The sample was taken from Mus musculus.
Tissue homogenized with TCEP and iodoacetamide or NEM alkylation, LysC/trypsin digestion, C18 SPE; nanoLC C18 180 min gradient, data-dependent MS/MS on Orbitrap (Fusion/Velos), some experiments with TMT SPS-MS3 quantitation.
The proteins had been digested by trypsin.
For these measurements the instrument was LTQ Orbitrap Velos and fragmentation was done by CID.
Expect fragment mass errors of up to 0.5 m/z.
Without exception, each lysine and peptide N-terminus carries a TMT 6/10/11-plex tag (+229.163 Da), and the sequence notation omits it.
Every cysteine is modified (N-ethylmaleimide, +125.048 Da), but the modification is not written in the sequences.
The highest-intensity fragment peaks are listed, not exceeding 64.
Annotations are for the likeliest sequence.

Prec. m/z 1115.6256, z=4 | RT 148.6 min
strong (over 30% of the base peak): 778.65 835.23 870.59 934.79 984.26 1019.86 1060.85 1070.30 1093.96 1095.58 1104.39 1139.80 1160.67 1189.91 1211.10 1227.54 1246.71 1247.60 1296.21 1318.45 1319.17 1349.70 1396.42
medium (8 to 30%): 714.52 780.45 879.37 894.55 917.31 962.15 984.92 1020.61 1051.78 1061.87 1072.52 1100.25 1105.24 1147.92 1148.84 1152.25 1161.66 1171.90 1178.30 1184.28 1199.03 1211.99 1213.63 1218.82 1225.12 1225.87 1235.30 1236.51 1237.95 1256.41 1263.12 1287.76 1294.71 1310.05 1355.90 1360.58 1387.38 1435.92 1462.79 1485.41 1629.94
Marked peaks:
- y(5), 780.45
- y(16) 2+, 1060.85
- y(17) 2+ +S, 1104.39
- y(18) 2+ +I, 1160.67
- y(19) 2+ +T, 1211.10
- y(20) 2+ +A, 1246.71
- y(21) 2+ +V, 1296.21
- y(22) 2+ +Q, 1360.58
- y(27) 2+, 1629.94
- b(10) 2+, 778.65
- b(11) 2+ +I, 835.23
- b(12) 2+ +A, 870.59
- b(13) 2+ +Q, 934.79
- b(14) 2+ +V, 984.26
- b(15) 2+ +A, 1019.86
- b(16) 2+ +T, 1070.30
- b(20) 2+, 1263.12
- b(31) 3+, 1294.71
- b(32) 3+ +A, 1318.45
Proposed peptide: QSKPVTTPEEIAQVATISANGDKDIGNIISDAMK via the M+1 peak (85%) or anything else (15%)
Mods: only the fixed ones
Monoisotopic mass: 4457.4499 Da
Backbone bonds with an ion: 14 of 33
From protein: 60 kDa heat shock protein, mitochondrial (Hspd1, P63038)
Species: Mus musculus